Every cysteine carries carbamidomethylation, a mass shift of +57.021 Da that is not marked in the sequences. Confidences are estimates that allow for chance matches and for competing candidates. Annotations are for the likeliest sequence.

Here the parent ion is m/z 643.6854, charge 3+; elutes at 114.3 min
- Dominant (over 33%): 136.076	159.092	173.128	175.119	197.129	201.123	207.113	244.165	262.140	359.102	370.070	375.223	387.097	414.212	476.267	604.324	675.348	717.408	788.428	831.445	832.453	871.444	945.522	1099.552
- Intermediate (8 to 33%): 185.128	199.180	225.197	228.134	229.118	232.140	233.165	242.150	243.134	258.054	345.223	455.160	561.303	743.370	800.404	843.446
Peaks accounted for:
175.119 y1
232.140 y2
345.223 y3
476.267 y4
604.324 y5
717.408 y6
945.522 y8
800.404 b7
871.444 b8
1099.552 b10
843.446 a8
242.150 internal-LGA
159.092 immonium W
Best hit: GRWTELGALDILQMLGR, 99%
Intensity explained: 35%; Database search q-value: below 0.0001; Source protein: U5 small nuclear ribonucleoprotein 200 kDa helicase (SNRNP200, O75643); Location: 839-855; Species: Homo sapiens

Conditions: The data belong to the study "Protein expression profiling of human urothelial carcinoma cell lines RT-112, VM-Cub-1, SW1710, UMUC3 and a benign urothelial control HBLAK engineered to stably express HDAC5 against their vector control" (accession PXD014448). Species of origin: Homo sapiens. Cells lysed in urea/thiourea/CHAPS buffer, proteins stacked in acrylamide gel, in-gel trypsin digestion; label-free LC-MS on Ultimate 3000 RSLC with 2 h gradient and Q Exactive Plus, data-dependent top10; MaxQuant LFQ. Conditions of this sample: strain: UM-UC-3; material: cultured cells; genotype: empty vector control; health: urothelial carcinoma; medium: DMEM GlutaMAX with 10% fetal calf serum. Digestion of the proteins employed trypsin. Fragmentation type: HCD.